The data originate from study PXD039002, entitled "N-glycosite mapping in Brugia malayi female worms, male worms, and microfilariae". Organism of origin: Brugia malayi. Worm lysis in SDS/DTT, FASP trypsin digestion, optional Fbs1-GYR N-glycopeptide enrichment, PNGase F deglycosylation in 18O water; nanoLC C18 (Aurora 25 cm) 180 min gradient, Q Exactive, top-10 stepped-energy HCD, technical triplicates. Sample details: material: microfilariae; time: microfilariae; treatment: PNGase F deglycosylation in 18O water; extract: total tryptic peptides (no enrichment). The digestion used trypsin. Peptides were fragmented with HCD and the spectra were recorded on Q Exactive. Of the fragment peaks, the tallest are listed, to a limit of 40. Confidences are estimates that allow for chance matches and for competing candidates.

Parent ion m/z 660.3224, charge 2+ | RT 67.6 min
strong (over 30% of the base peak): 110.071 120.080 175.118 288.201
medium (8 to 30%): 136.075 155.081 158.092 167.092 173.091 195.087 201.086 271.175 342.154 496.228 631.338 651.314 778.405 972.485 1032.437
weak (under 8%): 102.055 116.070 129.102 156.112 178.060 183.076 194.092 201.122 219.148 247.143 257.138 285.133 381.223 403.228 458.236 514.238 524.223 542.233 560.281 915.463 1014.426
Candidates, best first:
#1 EAFGHFVEDLR: 99%
Modified residues: none
Elemental formula: C60H86N16O18
Organism: Brugia malayi
Measured neutral mass: 1318.630 Da
Order taken from the database: E1-A2, V7-E8
Fragment assignments: 288.201 y2, 110.071 Imm-H, 120.080 Imm-F, 175.118 y1, 778.405 y6, 651.314 parent-H2O++, 195.087 int. GH, 1032.437 b9, 173.091 a2, 631.338 y5, 342.154 int. FGH, 167.092 int. GH-CO, 271.175 y2-NH3, 158.092 y1-NH3, 972.485 y8, 201.086 b2, 257.138 int. HF-CO, 219.148 int. FV-CO, 102.055 a1, 560.281 y9++, 458.236 y7++, 285.133 int. HF, 403.228 y3, 1014.426 b9-H2O, 514.238 a5, 542.233 b5, 183.076 b2-H2O, 524.223 b5-H2O, 915.463 y7, 247.143 int. FV